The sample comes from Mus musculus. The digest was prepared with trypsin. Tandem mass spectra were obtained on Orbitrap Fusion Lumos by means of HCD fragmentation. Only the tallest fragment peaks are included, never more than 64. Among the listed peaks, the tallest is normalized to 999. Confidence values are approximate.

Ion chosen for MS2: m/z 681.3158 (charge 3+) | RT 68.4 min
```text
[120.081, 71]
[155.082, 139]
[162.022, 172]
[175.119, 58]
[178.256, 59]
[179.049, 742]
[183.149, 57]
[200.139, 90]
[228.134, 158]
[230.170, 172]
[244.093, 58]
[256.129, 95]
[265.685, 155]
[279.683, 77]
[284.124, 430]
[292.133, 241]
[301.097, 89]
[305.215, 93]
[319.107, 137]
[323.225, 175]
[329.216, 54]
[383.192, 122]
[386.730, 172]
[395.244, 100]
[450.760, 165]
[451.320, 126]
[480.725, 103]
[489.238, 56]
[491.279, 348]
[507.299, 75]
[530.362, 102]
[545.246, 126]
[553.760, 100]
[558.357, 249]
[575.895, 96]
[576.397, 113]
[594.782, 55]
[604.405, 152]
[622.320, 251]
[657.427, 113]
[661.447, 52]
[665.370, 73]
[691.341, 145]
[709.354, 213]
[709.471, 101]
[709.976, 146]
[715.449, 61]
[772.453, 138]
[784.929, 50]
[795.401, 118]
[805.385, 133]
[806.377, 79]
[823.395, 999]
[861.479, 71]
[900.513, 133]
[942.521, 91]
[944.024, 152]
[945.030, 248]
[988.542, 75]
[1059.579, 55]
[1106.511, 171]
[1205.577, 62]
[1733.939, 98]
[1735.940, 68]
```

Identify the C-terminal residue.
C, cysteine.

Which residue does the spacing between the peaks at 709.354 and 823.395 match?
The gap equals 114.041 and corresponds to asparagine (N), which has a residue mass of 114.043.

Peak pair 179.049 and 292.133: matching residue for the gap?
With a residue mass of 113.084, leucine or isoleucine (L/I) matches the gap of 113.084.

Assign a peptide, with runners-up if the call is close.
[TMTpro]-GEMSNPGEVC[Carbamidomethyl]SALNLC[Carbamidomethyl] (99%)

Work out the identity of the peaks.
mz,ion
179.049,y1
284.124,internal PGE
292.133,y2
301.097,internal C[Carbamidomethyl]SA-H2O
305.215,whole tag
319.107,internal C[Carbamidomethyl]SA
383.192,internal PGEV
491.279,b2
622.320,b3
691.341,b4-H2O
709.354,b4
795.401,a5
805.385,b5-H2O
823.395,b5
1106.511,b8
1205.577,b9